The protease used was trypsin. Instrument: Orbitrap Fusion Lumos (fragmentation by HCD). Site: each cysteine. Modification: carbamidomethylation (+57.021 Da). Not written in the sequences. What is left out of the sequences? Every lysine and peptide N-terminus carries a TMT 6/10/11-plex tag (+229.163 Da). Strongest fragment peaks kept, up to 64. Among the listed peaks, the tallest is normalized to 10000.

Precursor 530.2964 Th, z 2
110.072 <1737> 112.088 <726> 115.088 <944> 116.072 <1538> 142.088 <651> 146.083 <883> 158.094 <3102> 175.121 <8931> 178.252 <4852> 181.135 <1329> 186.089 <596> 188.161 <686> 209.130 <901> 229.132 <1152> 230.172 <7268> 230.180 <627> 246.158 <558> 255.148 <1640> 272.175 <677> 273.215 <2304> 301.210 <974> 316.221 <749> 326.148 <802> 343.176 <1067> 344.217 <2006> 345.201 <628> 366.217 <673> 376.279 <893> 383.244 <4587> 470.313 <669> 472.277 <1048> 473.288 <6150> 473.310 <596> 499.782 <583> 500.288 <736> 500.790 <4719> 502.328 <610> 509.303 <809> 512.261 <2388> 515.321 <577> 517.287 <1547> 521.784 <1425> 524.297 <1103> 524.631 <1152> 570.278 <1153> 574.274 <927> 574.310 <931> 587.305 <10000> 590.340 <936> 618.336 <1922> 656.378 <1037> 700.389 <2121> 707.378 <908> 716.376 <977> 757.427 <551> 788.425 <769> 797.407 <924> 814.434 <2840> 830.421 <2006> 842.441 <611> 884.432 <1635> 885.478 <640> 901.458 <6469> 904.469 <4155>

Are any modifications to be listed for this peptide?
No reportable modification.

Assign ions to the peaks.
175.12 [y1 +R] | 246.16 [y2 +A] | 473.29 [y4 +LN] | 716.38 [y6 +QD] | 344.22 [b1 +N] | 472.28 [b2 +Q] | 587.31 [b3 +D] | 700.39 [b4 +L] | 814.43 [b5 +N] | 885.48 [b6 +A] | 158.09 [y1-NH3] | 229.13 [y2-NH3] | 343.18 [y3-NH3] | 570.28 [b3-NH3] | 797.41 [b5-NH3] | 316.22 [a1] | 521.78 [p-NH3++] | 112.09 [imm(R-NH3)] | 230.17 [intact tag]

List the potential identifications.
NQDLNAR, probability 0.99

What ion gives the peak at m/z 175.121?
What appears at m/z 175.121 is y1, namely the last residue (R), charge 1+.